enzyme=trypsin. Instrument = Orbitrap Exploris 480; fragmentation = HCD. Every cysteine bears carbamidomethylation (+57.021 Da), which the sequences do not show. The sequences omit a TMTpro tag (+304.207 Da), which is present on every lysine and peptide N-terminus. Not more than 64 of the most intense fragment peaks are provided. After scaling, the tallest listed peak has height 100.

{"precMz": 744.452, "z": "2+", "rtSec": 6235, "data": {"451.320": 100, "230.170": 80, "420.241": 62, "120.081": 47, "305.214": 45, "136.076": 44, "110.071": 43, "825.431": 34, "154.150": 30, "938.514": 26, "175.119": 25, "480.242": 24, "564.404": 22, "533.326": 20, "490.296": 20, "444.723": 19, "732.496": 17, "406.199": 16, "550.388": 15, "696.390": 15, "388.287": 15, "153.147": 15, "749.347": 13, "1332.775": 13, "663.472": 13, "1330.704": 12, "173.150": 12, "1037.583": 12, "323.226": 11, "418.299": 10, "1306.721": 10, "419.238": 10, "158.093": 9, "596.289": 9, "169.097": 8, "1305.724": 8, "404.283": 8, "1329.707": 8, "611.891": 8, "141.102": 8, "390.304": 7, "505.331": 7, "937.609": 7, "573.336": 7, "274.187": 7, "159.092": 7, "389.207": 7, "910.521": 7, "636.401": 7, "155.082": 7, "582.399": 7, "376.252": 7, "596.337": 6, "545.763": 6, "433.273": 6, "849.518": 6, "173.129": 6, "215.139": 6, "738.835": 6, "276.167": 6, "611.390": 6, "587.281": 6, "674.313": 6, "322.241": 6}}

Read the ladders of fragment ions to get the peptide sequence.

The precursor appears at m/z 744.452 with charge 2+; its neutral mass is 1486.889 Da.

The y series is read from the C-terminus and starts from water plus a proton (19.018):
y1 451.320: +432.302 = K(+304.21)
y2 550.388: +99.068 = V
y3 663.472: +113.084 = L/I
Subtract the last y ion from the whole peptide (MH+): 824.42 = a gap, not read here

Beginning at a proton (1.007), read the b ions from the N-terminus:
b1 420.241: +419.234 = D with the terminal +304.21
b2 533.326: +113.085 = L/I
b3 696.390: +163.064 = Y
b4 825.431: +129.041 = E
b5 938.514: +113.083 = L/I
b6 1037.583: +99.069 = V
MH+ - H2O - last b ion: 432.30 = K(+304.21)

Peptide matched to the spectrum: DIYELVK, computed mass 1486.889 Da. These steps cannot tell L from I.

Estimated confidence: almost certain
Matched peaks:
- imm Y, 136.076
- whole tag, 305.214
- internal IYE, 406.199
- b1, 420.241
- y1, 451.320
- a2, 505.331
- b2, 533.326
- y2, 550.388
- y3, 663.472
- b3, 696.390
- b4, 825.431
- a5, 910.521
- b5, 938.514
- b6, 1037.583